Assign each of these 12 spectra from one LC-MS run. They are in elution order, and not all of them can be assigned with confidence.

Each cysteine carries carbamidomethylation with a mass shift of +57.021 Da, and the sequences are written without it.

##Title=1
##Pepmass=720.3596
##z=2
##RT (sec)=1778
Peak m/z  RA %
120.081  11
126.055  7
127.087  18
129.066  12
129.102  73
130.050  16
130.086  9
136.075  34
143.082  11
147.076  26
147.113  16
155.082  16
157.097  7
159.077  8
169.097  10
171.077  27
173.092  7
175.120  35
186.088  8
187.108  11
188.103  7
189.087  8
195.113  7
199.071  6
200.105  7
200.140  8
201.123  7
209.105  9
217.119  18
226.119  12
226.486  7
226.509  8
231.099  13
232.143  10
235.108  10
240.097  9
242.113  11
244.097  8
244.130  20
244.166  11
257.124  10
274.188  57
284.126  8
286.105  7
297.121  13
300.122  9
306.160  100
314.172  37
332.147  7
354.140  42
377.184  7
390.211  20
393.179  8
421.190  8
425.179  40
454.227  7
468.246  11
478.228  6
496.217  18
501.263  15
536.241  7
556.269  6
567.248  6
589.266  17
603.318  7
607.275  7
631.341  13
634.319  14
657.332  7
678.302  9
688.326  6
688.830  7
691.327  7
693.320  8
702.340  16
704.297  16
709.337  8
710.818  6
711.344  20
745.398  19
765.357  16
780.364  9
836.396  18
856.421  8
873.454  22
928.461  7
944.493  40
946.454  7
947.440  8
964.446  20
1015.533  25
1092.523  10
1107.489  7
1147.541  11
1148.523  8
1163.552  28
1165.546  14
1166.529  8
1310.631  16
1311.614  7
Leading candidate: KFAQQAMGTSDVR isolated at M+1
Probability: 99%
Chemical formula: C60H99N19O20S
Measured neutral mass: 1438.705 Da (M+1 peak)
Peaks accounted for: 175.120 = y1, 274.188 = y2, 634.319 = y6, 765.357 = y7, 836.396 = y8, 964.446 = y9, 1092.523 = y10, 1163.552 = y11, 1310.631 = y12, 603.318 = b5, 1165.546 = b11, 947.440 = y9-NH3, 657.332 = b6-NH3, 946.454 = b9-NH3, 1147.541 = b11-H2O, 1148.523 = b11-NH3, 711.344 = prec-NH3++, 120.081 = imm(F)

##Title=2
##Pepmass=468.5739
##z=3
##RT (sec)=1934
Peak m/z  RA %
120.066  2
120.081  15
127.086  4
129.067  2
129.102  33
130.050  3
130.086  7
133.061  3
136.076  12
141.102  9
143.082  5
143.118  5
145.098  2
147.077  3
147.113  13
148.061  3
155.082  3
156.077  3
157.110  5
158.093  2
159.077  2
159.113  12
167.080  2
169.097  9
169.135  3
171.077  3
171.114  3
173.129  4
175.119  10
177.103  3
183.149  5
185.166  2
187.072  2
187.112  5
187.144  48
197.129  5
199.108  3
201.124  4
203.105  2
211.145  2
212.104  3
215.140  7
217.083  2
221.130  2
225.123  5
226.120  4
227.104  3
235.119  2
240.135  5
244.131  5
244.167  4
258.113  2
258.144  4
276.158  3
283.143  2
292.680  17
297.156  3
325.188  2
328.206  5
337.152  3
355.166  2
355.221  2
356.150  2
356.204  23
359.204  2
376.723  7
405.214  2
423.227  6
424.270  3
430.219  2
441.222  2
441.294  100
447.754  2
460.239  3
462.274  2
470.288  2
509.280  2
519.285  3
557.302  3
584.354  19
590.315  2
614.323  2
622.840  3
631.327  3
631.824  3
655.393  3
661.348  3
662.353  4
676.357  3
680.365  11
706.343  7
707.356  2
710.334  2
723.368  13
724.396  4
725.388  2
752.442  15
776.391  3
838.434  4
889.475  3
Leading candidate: (+43.01)-VDEKLDAADKEK
Probability: 40%
Other candidates: anything else (60%)
Measured neutral mass: 1402.700 Da
Peaks accounted for: 147.113 = y1, 276.158 = y2, 519.285 = y4, 590.315 = y5, 661.348 = y6, 776.391 = y7, 889.475 = y8, 509.280 = y9++, 631.327 = y11++, 143.082 = b1, 258.113 = b2, 129.102 = y1-H2O, 130.086 = y1-NH3, 258.144 = y2-H2O, 631.824 = y11++ M+1

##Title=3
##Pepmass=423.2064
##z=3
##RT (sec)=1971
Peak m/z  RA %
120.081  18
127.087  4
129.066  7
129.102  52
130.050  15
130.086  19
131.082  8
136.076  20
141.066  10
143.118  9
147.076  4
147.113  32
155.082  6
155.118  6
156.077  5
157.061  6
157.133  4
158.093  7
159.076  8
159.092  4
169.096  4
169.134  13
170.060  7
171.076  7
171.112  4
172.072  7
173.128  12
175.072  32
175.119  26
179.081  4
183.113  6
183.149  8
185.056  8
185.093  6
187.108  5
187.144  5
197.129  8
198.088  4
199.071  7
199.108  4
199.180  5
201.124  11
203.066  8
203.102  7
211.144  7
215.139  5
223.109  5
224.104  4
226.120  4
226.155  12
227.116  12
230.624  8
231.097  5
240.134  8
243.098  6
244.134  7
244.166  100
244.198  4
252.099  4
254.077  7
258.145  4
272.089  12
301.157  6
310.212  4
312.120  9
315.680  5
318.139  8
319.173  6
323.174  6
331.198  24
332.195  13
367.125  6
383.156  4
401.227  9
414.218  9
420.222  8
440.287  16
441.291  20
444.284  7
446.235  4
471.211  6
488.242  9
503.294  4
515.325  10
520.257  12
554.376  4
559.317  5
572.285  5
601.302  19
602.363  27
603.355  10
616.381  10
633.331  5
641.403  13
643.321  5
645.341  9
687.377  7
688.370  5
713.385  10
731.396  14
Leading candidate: (+43.01)-HHGIM(+15.99)IGMGQK
Probability: 35%
Other candidates: anything else (65%)
Measured neutral mass: 1266.597 Da
Peaks accounted for: 147.113 = y1, 332.195 = y3, 520.257 = y5, 633.331 = y6, 488.242 = b4, 318.139 = b5++, 129.102 = y1-H2O, 130.086 = y1-NH3, 258.145 = y2-NH3

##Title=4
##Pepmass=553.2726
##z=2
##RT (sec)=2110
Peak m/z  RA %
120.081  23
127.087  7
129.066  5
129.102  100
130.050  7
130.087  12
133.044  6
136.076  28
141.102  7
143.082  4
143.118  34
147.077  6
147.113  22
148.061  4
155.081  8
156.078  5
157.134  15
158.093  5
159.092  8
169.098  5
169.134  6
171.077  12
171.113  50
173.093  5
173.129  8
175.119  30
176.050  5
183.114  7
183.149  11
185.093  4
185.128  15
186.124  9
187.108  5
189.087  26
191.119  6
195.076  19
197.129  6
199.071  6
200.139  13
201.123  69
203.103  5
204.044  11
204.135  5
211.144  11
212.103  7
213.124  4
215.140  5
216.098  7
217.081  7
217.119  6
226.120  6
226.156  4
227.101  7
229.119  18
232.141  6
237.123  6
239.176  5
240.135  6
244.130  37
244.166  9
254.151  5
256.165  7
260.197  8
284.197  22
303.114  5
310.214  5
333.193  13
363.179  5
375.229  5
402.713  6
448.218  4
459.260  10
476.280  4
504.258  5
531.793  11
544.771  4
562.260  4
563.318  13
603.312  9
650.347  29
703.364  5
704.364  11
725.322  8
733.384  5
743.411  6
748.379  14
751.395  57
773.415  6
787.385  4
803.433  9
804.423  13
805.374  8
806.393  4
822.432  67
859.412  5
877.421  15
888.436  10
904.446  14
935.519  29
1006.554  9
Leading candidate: DLESNTADLK
Probability: 75%
Other candidates: anything else (25%)
Measured neutral mass: 1104.531 Da
Peaks accounted for: 147.113 = y1, 260.197 = y2, 375.229 = y3, 748.379 = y7, 877.421 = y8, 229.119 = b2, 129.102 = y1-H2O, 130.087 = y1-NH3, 859.412 = y8-H2O, 201.123 = a2

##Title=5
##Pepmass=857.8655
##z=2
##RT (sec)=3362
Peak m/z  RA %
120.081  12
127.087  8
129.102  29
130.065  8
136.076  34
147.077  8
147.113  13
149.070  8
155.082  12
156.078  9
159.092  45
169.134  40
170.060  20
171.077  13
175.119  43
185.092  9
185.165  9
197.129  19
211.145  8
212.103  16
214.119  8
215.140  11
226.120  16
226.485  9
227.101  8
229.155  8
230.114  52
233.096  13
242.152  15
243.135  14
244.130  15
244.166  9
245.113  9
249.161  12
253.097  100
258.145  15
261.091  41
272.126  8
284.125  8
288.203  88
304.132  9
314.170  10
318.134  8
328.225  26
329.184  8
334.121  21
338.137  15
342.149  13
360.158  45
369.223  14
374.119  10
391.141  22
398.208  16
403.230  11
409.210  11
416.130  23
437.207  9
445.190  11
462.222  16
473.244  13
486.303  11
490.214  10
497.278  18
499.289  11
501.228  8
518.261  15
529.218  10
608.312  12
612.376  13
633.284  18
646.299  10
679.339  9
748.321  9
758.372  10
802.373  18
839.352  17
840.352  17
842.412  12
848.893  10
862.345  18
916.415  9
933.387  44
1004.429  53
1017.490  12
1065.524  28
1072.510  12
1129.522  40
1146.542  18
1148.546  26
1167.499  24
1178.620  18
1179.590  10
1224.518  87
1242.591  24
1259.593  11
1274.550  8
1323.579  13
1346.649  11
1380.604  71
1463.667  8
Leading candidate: WM(+15.99)GVGYAANDDDDIR isolated at M+1
Probability: 99%
Chemical formula: C72H104N20O27S
Measured neutral mass: 1713.716 Da (M+1 peak)
Peaks accounted for: 175.119 = y1, 288.203 = y2, 403.230 = y3, 518.261 = y4, 633.284 = y5, 748.321 = y6, 862.345 = y7, 933.387 = y8, 1004.429 = y9, 1167.499 = y10, 1224.518 = y11, 1323.579 = y12, 1380.604 = y13, 334.121 = b2, 391.141 = b3, 490.214 = b4, 501.228 = y4-NH3, 529.218 = b5-H2O, 646.299 = b6-CH4SO, 214.119 = internal-GVG, 304.132 = internal-M(+15.99)GV, 136.076 = imm(Y), 159.092 = imm(W)

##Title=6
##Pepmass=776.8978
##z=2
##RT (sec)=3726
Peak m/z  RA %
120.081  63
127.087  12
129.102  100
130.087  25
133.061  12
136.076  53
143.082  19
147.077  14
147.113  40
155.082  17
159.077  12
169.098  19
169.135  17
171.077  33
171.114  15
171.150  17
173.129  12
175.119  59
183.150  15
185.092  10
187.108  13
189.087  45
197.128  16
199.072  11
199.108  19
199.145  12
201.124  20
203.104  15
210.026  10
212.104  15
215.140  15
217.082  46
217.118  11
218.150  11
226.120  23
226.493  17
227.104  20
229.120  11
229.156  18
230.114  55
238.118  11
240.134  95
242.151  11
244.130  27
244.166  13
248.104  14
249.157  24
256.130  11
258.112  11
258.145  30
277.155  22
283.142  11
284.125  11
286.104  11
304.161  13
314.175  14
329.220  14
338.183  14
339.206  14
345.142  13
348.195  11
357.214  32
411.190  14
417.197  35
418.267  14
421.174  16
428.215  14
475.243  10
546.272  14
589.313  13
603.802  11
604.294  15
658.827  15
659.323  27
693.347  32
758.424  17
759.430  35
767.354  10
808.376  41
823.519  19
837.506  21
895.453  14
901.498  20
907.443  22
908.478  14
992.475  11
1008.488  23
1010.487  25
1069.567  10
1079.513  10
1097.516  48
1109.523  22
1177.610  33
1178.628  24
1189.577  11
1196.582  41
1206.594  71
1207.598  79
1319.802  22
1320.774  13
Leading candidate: GTVVVSDSGDFASIAK
Probability: 99%
Chemical formula: C67H109N17O25
Error: +1.9 ppm
Measured neutral mass: 1551.781 Da
Peaks accounted for: 147.113 = y1, 218.150 = y2, 418.267 = y4, 895.453 = y9, 1010.487 = y10, 1097.516 = y11, 1196.582 = y12, 159.077 = b2, 258.145 = b3, 357.214 = b4, 129.102 = y1-H2O, 130.087 = y1-NH3, 201.124 = y2-NH3, 992.475 = y10-H2O, 1079.513 = y11-H2O, 240.134 = b3-H2O, 339.206 = b4-H2O, 329.220 = a4, 421.174 = internal-DFAS, 120.081 = imm(F)

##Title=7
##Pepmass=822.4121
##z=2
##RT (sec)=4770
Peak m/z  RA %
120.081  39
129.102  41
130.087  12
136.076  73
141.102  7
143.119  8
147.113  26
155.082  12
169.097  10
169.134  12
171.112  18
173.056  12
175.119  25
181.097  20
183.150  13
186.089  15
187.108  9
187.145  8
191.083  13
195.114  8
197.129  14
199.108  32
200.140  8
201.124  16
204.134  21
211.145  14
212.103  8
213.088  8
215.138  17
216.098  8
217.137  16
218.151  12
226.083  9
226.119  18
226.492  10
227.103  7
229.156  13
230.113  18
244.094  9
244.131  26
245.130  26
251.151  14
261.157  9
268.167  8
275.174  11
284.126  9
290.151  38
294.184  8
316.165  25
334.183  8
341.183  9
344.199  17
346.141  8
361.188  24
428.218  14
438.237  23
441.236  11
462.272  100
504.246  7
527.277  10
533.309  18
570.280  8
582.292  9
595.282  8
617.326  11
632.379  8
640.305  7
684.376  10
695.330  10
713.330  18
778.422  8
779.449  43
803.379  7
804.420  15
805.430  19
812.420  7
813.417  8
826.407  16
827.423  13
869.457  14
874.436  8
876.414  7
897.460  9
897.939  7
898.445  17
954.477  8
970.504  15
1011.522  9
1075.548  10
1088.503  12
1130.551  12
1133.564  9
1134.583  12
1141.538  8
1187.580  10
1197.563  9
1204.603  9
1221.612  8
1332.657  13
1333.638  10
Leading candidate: PTIEESLEQLQDNK
Probability: 90%
Chemical formula: C69H114N18O28
Error: +2.8 ppm
Measured neutral mass: 1642.810 Da
Peaks accounted for: 147.113 = y1, 261.157 = y2, 504.246 = y4, 617.326 = y5, 874.436 = y7, 199.108 = b2, 441.236 = b4, 570.280 = b5, 129.102 = y1-H2O, 130.087 = y1-NH3, 244.131 = y2-NH3, 181.097 = b2-H2O, 294.184 = b3-H2O, 171.112 = a2, 813.417 = prec-H2O++

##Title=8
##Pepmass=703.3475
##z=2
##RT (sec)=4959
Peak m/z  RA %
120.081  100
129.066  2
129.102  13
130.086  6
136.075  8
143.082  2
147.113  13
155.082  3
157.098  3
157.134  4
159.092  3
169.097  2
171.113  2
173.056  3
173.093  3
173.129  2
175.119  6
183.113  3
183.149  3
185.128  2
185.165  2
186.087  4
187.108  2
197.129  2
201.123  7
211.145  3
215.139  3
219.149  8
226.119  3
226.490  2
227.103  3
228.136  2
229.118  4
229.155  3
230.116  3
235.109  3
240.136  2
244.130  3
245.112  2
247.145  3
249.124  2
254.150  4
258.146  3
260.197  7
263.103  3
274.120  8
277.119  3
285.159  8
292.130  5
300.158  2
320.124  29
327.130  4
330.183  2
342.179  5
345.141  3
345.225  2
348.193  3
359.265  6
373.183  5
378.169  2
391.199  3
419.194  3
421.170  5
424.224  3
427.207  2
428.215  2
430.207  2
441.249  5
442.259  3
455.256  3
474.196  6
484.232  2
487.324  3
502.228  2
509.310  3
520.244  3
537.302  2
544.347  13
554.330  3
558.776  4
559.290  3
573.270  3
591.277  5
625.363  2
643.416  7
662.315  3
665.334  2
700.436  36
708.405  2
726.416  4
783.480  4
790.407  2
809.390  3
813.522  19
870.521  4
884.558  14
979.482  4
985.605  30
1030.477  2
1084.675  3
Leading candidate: (+43.01)-VFHGIFGSQDQK
Probability: 60%
Other candidates: anything else (40%)
Measured neutral mass: 1404.680 Da
Peaks accounted for: 147.113 = y1, 662.315 = y6, 809.390 = y7, 979.482 = y9, 558.776 = y10++, 143.082 = b1, 427.207 = b3, 484.232 = b4, 129.102 = y1-H2O, 130.086 = y1-NH3, 258.146 = y2-NH3, 274.120 = internal-FGS-H2O, 292.130 = internal-FGS, 120.081 = imm(F)

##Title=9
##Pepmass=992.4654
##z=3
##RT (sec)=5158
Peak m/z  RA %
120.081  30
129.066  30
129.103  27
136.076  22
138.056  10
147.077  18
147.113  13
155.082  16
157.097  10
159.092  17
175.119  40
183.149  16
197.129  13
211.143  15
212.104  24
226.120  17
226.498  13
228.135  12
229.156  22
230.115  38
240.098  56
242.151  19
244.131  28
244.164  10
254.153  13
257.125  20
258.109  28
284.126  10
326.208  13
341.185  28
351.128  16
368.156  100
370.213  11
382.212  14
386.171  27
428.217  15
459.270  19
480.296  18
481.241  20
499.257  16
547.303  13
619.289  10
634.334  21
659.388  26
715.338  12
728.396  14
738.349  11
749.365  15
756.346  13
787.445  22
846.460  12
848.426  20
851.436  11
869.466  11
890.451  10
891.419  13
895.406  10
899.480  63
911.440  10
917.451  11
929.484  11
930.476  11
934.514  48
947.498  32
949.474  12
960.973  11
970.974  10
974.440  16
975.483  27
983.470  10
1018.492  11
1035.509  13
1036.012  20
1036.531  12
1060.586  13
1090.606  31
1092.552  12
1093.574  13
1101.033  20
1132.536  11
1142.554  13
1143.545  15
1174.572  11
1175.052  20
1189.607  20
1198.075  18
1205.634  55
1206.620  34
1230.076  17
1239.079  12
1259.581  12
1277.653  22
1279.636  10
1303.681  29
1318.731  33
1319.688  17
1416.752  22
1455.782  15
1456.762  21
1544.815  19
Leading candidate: EQQLQM(+15.99)MNEQDQHLDGVFQTVGNLR isolated at M+1
Probability: 80%
Other candidates: anything else (20%)
Measured neutral mass: 2974.374 Da (M+1 peak)
Peaks accounted for: 175.119 = y1, 459.270 = y4, 659.388 = y6, 787.445 = y7, 934.514 = y8, 1090.606 = y10, 1205.634 = y11, 1318.731 = y12, 1455.782 = y13, 728.396 = y13++, 1035.509 = y18++, 1101.033 = y19++, 258.109 = b2, 386.171 = b3, 499.257 = b4, 1230.076 = y21-NH3++, 240.098 = b2-H2O, 368.156 = b3-H2O, 481.241 = b4-H2O, 756.346 = b6-H2O, 230.115 = a2, 370.213 = internal-QQL, 120.081 = imm(F), 1036.012 = y18++ M+1

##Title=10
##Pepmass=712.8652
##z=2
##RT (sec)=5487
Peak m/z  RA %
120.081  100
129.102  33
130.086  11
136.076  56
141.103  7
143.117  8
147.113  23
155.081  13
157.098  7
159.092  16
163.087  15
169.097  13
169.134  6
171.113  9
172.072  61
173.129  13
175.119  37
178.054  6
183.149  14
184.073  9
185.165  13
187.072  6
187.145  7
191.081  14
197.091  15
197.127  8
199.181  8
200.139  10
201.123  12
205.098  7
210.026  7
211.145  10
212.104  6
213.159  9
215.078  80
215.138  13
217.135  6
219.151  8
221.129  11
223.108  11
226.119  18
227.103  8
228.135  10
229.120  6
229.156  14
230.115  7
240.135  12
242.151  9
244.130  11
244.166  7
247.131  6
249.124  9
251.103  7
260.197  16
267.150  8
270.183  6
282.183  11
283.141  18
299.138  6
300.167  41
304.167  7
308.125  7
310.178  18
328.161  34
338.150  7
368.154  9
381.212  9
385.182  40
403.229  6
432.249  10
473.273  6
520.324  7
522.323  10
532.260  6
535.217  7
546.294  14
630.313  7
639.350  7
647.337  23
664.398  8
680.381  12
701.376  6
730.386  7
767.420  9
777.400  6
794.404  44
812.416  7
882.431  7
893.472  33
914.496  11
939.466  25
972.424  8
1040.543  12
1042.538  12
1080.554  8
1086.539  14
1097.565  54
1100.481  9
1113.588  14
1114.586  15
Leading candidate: (+43.01)-GNIGFVFTNGDLK
Probability: 85%
Other candidates: anything else (15%)
Chemical formula: C64H97N17O20
Error: +4.4 ppm
Measured neutral mass: 1423.716 Da
Peaks accounted for: 147.113 = y1, 260.197 = y2, 432.249 = y4, 546.294 = y5, 647.337 = y6, 794.404 = y7, 893.472 = y8, 1040.543 = y9, 1097.565 = y10, 215.078 = b2, 328.161 = b3, 385.182 = b4, 129.102 = y1-H2O, 130.086 = y1-NH3, 630.313 = y6-NH3, 368.154 = b4-NH3, 300.167 = a3, 304.167 = internal-GFV, 120.081 = imm(F)

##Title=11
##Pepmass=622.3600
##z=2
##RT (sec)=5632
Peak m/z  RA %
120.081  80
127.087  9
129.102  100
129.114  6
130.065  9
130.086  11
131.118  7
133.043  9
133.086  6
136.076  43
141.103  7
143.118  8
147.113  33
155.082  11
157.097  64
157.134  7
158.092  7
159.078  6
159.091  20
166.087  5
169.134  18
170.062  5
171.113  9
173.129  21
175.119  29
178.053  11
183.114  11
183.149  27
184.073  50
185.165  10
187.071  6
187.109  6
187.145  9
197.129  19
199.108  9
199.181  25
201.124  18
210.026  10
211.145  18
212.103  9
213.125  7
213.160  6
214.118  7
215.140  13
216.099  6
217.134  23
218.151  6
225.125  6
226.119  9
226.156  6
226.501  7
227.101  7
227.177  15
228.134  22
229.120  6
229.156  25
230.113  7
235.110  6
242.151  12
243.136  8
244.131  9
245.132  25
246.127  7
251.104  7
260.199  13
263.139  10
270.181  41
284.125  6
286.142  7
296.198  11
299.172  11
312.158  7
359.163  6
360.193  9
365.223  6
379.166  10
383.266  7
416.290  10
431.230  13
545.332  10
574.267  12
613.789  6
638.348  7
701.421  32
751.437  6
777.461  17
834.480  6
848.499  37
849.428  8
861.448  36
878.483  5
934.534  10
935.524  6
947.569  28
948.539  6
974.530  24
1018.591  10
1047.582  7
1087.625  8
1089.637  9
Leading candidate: (+43.01)-IILCGVEGVIK
Probability: 85%
Other candidates: anything else (15%)
Chemical formula: C55H98N14O16S
Error: +3.9 ppm
Measured neutral mass: 1242.705 Da
Peaks accounted for: 147.113 = y1, 260.199 = y2, 416.290 = y4, 545.332 = y5, 701.421 = y7, 861.448 = y8, 431.230 = y8++, 974.530 = y9, 1087.625 = y10, 157.097 = b1, 270.181 = b2, 383.266 = b3, 130.086 = y1-NH3, 129.102 = a1, 286.142 = internal-GVE, 133.043 = imm(C(cam))

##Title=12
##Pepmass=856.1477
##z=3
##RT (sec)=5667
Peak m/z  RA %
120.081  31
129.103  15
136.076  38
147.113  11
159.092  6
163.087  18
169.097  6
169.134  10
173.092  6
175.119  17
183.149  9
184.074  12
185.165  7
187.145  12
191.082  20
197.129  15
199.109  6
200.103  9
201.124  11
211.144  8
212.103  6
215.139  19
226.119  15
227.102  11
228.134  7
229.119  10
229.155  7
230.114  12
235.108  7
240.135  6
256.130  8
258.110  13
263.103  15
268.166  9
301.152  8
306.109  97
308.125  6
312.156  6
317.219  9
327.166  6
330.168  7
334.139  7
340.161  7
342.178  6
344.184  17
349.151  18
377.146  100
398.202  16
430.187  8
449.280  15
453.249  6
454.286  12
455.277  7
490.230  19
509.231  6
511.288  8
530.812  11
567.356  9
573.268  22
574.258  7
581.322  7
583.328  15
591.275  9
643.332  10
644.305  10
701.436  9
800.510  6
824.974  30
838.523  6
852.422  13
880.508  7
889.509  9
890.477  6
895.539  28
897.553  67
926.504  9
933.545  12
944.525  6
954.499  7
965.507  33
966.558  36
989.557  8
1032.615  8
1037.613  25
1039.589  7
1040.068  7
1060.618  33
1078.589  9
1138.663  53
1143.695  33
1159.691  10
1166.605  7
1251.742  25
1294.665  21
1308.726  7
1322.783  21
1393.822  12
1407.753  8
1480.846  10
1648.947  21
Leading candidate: no peptide assigned
Measured neutral mass: 2565.421 Da

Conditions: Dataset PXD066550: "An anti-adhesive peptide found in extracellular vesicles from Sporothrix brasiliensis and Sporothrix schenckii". The origin of the sample is Sporothrix sp. Protease: trypsin. Run on Orbitrap Exploris 480, fragmented with HCD.